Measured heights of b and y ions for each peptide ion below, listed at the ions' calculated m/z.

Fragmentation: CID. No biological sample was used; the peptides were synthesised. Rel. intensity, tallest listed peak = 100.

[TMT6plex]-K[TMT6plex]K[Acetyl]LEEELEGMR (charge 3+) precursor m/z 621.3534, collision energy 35
294.218/5 <b1(2+)>
363.181/35 <y3>
379.270/21 <b2(2+)>
432.200/1 <y7(2+)>
435.812/21 <b3(2+)>
492.223/6 <y4>
496.721/2 <y8(2+)>
500.334/39 <b4(2+)>
564.855/53 <b5(2+)>
587.428/7 <b1>
605.308/25 <y5>
629.376/62 <b6(2+)>
638.316/2 <y10(2+)>
685.918/54 <b7(2+)>
734.350/16 <y6>
750.440/100 <b8(2+)>
757.534/3 <b2>
778.950/77 <b9(2+)>
844.471/32 <b10(2+)>
863.393/14 <y7>
870.618/2 <b3>
992.435/9 <y8>
1105.519/7 <y9>
1275.625/3 <y10>

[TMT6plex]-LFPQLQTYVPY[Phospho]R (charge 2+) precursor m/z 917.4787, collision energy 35
343.254/22 <b1>
418.149/3 <y2>
490.323/40 <b2>
515.201/54 <y3>
560.265/3 <y8(2+)>
587.375/3 <b3>
614.270/17 <y4>
624.295/4 <y9(2+)>
672.821/3 <y10(2+)>
715.434/10 <b4>
746.355/8 <y11(2+)>
777.333/13 <y5>
828.518/13 <b5>
878.381/100 <y6>
956.577/13 <b6>
1006.439/2 <y7>
1057.624/10 <b7>
1119.523/9 <y8>
1220.688/23 <b8>
1247.582/6 <y9>
1319.756/58 <b9>
1344.635/60 <y10>
1491.703/17 <y11>
1659.839/6 <b11>

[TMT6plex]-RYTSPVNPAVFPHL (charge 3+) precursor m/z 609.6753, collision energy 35
269.161/13 <y2>
366.214/21 <y3>
369.211/2 <b4(2+)>
390.724/5 <y7(2+)>
417.737/1 <b5(2+)>
447.745/1 <y8(2+)>
467.271/11 <b6(2+)>
513.282/6 <y4>
524.293/37 <b7(2+)>
545.806/2 <y10(2+)>
572.819/35 <b8(2+)>
589.322/2 <y11(2+)>
650.382/3 <b3>
657.872/91 <b10(2+)>
683.388/2 <y6>
731.406/100 <b11(2+)>
737.414/2 <b4>
779.933/12 <b12(2+)>
780.440/20 <y7>
834.467/4 <b5>
848.462/7 <b13(2+)>
894.483/3 <y8>
933.536/6 <b6>
1047.578/7 <b7>